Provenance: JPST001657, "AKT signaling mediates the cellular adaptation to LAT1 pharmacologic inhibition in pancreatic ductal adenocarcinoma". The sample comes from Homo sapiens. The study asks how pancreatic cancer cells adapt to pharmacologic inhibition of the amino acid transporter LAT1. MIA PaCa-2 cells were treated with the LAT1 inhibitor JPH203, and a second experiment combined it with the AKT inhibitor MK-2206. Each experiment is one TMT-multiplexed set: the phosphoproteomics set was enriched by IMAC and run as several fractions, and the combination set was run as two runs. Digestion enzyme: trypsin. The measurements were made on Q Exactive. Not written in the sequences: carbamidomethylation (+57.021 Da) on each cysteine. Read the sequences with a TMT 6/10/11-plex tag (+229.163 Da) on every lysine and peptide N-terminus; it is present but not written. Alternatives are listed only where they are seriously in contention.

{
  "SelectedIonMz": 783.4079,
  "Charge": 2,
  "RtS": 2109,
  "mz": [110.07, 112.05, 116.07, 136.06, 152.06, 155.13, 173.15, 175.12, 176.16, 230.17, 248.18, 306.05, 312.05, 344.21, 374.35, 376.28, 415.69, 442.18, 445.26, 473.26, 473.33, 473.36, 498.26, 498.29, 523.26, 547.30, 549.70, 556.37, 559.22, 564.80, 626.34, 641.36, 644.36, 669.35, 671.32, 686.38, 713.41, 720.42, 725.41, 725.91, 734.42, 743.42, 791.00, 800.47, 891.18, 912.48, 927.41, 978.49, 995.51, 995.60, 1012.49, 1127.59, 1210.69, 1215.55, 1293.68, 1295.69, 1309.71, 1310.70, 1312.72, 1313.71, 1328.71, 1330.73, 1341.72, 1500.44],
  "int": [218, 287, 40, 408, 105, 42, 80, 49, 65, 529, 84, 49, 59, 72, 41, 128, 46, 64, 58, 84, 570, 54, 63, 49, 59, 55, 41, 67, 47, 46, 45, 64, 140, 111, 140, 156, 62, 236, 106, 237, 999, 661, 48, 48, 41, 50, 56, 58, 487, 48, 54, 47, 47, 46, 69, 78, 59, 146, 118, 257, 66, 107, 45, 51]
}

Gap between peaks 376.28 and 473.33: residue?
gap=97.05; residue=proline (P); residue mass=97.05

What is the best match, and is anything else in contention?
NEGRPET[Phospho]PK
Confidence: 99%
Other candidates: none in contention

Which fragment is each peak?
{"tag ion": 230.17, "b1": 344.21, "y1": 376.28, "a2": 445.26, "b2": 473.26, "y2": 473.33, "b7-H3PO4++": 498.26, "y7-H3PO4++": 498.29, "y3-H3PO4": 556.37, "b4-NH3": 669.35, "b4": 686.38, "prec-H3PO4++": 734.42, "b6": 912.48, "b7-H3PO4": 995.51}

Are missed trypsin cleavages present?
None were missed.